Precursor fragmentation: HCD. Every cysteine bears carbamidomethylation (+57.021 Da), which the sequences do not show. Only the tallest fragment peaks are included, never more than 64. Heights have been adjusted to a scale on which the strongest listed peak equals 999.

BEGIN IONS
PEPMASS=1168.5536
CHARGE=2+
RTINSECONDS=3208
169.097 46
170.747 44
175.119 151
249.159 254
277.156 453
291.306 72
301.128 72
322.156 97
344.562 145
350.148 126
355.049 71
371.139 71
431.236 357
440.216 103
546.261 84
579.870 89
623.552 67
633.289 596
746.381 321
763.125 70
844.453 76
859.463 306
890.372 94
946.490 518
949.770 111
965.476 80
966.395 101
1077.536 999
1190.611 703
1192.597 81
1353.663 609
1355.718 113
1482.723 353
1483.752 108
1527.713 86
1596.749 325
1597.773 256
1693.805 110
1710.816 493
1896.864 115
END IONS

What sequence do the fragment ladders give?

The precursor is at m/z 1168.5536, its charge is 2+, and its neutral mass is 2335.093 Da.

y ions: C-terminus first, starting mass water plus a proton (19.018):
y1 175.119: +156.101 = R
y(n) 431.236: +256.117 = tentatively Q + Q
y(n) 546.261: +115.025 = D
y(n) 633.289: +87.028 = S
y(n) 746.381: +113.092 = L/I
y(n) 859.463: +113.082 = L/I
y(n) 946.490: +87.027 = S
y(n) 1077.536: +131.046 = M
y(n) 1190.611: +113.075 = L/I
y(n) 1353.663: +163.052 = Y
y(n) 1482.723: +129.060 = E
y(n) 1596.749: +114.026 = N
y(n) 1896.864: +300.115 = a gap (could be H + Y, or N + W, in either order)
Delta (MH+ - last y): 439.24 = a stretch of undetermined residues

b ions: N-terminus first, starting mass one proton (1.007):
b2 277.156: +276.149 = a gap (could be L/I + Y, in either order)
b3 440.216: +163.060 = Y

These singly charged ions give only part of the sequence: <276.149>Y<300.115>NEYLMSLLSD<256.117>R. I and L are not distinguished.

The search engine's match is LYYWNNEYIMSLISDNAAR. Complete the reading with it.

LY accounts for the 276.149 gap (calc. 276.147).
WN accounts for the 300.115 gap (calc. 300.122).
NAA accounts for the 256.117 gap (calc. 256.117).
The peptide's calculated mass is 2335.094 Da.

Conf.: 0.99
Matched peaks: 175.119 is y1, 249.159 is a2, 277.156 is b2, 301.128 is int WN, 322.156 is int YW-28, 350.148 is int YW, 431.236 is y4, 440.216 is b3, 546.261 is y5, 633.289 is y6, 746.381 is y7, 859.463 is y8, 946.490 is y9, 966.395 is b7-17, 1077.536 is y10, 1190.611 is y11, 1353.663 is y12, 1482.723 is y13, 1596.749 is y14, 1693.805 is y15-17, 1710.816 is y15, 1896.864 is y16